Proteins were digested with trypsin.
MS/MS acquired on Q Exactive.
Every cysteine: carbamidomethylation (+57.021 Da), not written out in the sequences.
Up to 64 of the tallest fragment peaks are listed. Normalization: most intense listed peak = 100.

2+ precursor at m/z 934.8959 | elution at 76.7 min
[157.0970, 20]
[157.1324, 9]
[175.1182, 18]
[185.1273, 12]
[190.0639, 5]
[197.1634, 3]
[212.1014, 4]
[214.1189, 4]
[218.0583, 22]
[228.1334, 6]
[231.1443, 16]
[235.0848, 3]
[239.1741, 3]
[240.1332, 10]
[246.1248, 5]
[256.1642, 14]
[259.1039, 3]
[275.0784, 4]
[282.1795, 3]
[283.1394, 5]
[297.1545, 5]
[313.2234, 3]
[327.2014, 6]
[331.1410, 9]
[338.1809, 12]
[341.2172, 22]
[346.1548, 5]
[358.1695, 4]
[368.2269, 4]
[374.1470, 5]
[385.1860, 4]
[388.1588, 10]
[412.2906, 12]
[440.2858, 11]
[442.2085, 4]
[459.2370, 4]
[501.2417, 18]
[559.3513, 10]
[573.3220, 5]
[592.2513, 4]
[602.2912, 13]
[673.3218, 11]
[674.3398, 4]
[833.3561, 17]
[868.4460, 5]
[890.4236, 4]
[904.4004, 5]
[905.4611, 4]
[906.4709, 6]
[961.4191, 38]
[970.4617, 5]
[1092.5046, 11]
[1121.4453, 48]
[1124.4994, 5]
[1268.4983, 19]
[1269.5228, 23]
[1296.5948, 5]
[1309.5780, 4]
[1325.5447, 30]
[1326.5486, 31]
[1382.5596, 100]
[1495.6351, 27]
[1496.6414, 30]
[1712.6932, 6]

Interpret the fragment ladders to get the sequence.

The neutral mass calculated from the precursor m/z 934.8959 and charge 2+ is 1867.777 Da.

The y-ion series, read from the C-terminus, with a start of 19.018 (water plus a proton):
y1 175.1182: +156.1004 = R
y2 338.1809: +163.0627 = Y
y3 501.2417: +163.0608 = Y
y4 602.2912: +101.0495 = T
y5 673.3218: +71.0306 = A
y6 833.3561: +160.0343 = C(+57.02)
y7 904.4004: +71.0443 = A
y8 961.4191: +57.0187 = G
y9 1121.4453: +160.0262 = C(+57.02)
y10 1268.4983: +147.0530 = F
y? 1382.5596: +114.0613 = maybe N, or G + G
y? 1495.6351: +113.0755 = L/I
y? 1712.6932: +217.0581 = a gap that fits C(+57.02) + G (order open)
Gap between the last y ion and the whole peptide (MH+): 156.09 = a gap that fits R, or G + V (order open)

b fragments, read from the N-terminus, starting with one proton (1.007):
b? 157.0970: +156.0897 = a gap that fits R, or G + V (order open)
b? 214.1189: +57.0219 = G
b? 374.1470: +160.0281 = C(+57.02)

Partial sequence: {156.0897}GCL{114.0613}FCGACATYYR. Mass does not tell L from I, so L stands for either.

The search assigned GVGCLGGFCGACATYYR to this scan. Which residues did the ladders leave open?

- GV: calculated 156.090, observed 156.0897
- GG: calculated 114.043, observed 114.0613
Its calculated mass is 1867.780 Da, and the precursor gives 1867.777.

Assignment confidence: near certain
Assignments:
* 175.12 = y(1)
* 338.18 = y(2)
* 501.24 = y(3)
* 602.29 = y(4)
* 673.32 = y(5)
* 833.36 = y(6)
* 904.40 = y(7)
* 961.42 = y(8)
* 1121.45 = y(9)
* 1268.50 = y(10)
* 1325.54 = y(11)
* 1382.56 = y(12)
* 1495.64 = y(13)
* 1712.69 = y(15)
* 157.10 = b(2)
* 214.12 = b(3)
* 374.15 = b(4)
* 346.15 = a(4)
* 190.06 = int GC-CO
* 218.06 = int GC
* 228.13 = int LGG
* 331.14 = int GCL
* 1326.55 = y(11) isotope
* 1496.64 = y(13) isotope